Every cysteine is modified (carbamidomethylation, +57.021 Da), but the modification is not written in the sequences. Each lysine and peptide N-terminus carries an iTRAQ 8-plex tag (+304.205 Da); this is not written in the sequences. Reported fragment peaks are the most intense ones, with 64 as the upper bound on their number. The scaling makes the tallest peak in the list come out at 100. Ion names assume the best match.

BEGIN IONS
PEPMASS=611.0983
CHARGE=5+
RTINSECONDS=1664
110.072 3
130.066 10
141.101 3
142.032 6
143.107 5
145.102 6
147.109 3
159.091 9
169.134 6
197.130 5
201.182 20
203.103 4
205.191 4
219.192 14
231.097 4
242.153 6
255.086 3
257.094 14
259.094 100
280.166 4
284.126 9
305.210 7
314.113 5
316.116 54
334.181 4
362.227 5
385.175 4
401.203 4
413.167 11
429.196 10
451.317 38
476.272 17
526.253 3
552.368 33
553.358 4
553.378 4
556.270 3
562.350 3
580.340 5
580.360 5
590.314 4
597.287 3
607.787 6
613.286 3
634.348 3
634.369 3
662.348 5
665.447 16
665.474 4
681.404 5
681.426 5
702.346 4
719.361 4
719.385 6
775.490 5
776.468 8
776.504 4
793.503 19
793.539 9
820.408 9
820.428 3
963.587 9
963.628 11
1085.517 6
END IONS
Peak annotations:
y1: 451.317
y2: 580.360
y3: 681.404
b1: 362.227
b2: 476.272
b3: 662.348
b4: 719.385
b5: 820.428
y2-18: 562.350
b4-17: 702.346
b8-18: 1085.517
a3: 634.369
immonium W: 159.091
whole tag: 305.210
Likeliest peptide: GNWGTPADEIAPVTEEGVNETEK
Estimated confidence: 90%
Modifications: only the fixed ones | Formula: C118[13C]14H207N33[15N]2O47 | Precursor mass error: -24.3 ppm | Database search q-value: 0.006 | Precursor neutral mass: 3050.455 Da | Order not shown by the fragments: P6-E20

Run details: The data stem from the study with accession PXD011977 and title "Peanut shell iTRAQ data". The sample was sourced from Arachis hypogaea. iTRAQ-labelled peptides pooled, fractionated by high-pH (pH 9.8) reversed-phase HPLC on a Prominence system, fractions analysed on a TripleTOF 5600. The protease used was trypsin. MS used: TripleTOF 5600.